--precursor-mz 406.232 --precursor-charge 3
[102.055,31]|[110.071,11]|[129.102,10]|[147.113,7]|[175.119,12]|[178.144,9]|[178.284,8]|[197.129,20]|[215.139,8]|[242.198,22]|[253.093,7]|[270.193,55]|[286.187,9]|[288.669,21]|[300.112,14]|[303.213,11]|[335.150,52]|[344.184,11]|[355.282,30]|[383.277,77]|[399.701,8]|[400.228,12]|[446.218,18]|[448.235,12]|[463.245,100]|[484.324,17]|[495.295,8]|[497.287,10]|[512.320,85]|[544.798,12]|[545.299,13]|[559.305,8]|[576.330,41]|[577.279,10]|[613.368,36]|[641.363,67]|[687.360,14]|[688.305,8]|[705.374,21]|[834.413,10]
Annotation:
y1 +K	147.11
y2 +R	303.21
y3 +C[Carbamidomethyl]	463.25
y4 +I	576.33
y4^2	288.67
y5 +E	705.37
y6 +E	834.41
b2 +RI	270.19
b3 +I	383.28
b4 +E	512.32
b5 +E	641.36
y1-18	129.10
y2-17	286.19
y3-17	446.22
y4-17	559.31
y5-18	687.36
y5-18^2	344.18
b4-17	495.30
a2	242.20
a3	355.28
a4	484.32
a5	613.37
prec-18^3	400.23
imm E	102.06
Peptide candidates:
* RIIEEIC[Carbamidomethyl]RK | 0.99
Molecular formula: C51H93N17O15S; Calculated mass: 1215.6758 Da; Matched intensity: 77%; Backbone bonds with an ion: 7 of 8; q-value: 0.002; Protein match: E3 ubiquitin-protein ligase UBR3 (UBR3, Q6ZT12); Position in protein: 1151-1159; Order taken from the database: R1-I2

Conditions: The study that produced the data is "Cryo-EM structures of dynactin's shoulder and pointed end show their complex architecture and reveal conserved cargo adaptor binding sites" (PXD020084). Sample from Homo sapiens. The sample: run type: fraction series; material: purified dynactin complex from brain; treatment: BS3 crosslinking; dose: 1.5 mM BS3; time: 2 hours crosslinking at 4 °C; extract: strong cation exchange crosslink enrichment; fraction: SCX fractions 22-23. Digestion: trypsin. Spectra were acquired on Orbitrap Fusion Lumos.